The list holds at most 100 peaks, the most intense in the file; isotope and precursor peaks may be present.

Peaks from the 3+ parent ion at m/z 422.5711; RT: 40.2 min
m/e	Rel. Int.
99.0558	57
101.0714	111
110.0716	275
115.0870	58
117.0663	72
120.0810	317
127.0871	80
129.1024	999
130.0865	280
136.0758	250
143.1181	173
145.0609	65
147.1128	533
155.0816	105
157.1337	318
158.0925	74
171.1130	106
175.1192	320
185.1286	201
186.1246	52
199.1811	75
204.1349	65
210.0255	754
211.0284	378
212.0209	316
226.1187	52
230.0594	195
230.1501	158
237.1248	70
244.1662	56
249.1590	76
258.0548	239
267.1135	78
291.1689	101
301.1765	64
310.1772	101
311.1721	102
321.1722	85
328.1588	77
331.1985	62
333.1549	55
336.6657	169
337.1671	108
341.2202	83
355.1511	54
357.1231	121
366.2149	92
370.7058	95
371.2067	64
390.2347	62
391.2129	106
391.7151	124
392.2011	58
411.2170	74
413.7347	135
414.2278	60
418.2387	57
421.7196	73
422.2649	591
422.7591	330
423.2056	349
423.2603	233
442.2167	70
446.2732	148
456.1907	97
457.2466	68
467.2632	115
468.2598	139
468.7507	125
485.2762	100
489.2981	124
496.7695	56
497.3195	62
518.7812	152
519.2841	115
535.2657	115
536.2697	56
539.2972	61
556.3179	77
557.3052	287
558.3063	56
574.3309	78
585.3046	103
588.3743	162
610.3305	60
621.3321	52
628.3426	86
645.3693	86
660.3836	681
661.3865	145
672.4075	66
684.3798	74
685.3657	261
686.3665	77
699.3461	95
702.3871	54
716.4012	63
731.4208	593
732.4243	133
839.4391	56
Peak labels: -
Best match: none found
Precursor neutral mass: 1264.691 Da

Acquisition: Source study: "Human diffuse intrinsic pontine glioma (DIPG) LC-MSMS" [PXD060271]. Organism: Homo sapiens. The proteins had been digested by trypsin. Instrument: Q Exactive HF (fragmentation by HCD).